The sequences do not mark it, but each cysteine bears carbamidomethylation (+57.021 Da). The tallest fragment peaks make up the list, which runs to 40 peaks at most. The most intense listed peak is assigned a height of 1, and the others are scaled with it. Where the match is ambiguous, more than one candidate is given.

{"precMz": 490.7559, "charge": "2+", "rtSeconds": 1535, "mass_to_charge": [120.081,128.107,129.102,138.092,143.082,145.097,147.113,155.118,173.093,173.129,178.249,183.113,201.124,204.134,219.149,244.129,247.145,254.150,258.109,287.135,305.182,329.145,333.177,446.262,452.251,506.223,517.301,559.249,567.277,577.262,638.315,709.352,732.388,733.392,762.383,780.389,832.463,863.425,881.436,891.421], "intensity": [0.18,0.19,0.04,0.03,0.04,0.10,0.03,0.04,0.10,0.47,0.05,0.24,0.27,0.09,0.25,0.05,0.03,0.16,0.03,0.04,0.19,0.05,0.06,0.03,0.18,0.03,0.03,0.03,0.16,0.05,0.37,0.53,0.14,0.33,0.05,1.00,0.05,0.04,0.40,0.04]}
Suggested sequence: VTAAADFTGK, probability 0.99
Modified residues: none; Elemental formula: C43H69N11O15; Error: -0.2 ppm; Bonds covered: 9 of 9; Source protein: Copper amine oxidase-like protein (Moth_2343, Q2RG10); Precursor neutral mass: 979.497 Da; Residues whose order the peaks leave open: none
Labelled peaks: 120.08 = immonium F | 129.10 = y1-H2O | 143.08 = internal AA | 145.10 = internal TA-CO | 147.11 = y1 | 173.09 = internal TA | 173.13 = a2 | 183.11 = b2-H2O | 201.12 = b2 | 204.13 = y2 | 244.13 = internal TAA | 254.15 = b3-H2O | 258.11 = internal AAD | 305.18 = y3 | 329.15 = internal AAAD | 452.25 = y4 | 567.28 = y5 | 638.32 = y6 | 709.35 = y7 | 762.38 = y8-H2O | 780.39 = y8 | 863.43 = y9-H2O | 881.44 = y9
Another precursor seems to contribute: FVSQALGEK, charge 2, m/z 489.77; its peaks: 247.15 = b2 | 333.18 = y3 | 446.26 = y4 | 517.30 = y5 | 732.39 = y7

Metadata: The sample was taken from Moorella thermoacetica ATCC 39073. The sample: strain: ATCC 39073. The digest was prepared with trypsin. Tandem mass spectra were obtained on Orbitrap Fusion Lumos by means of HCD fragmentation.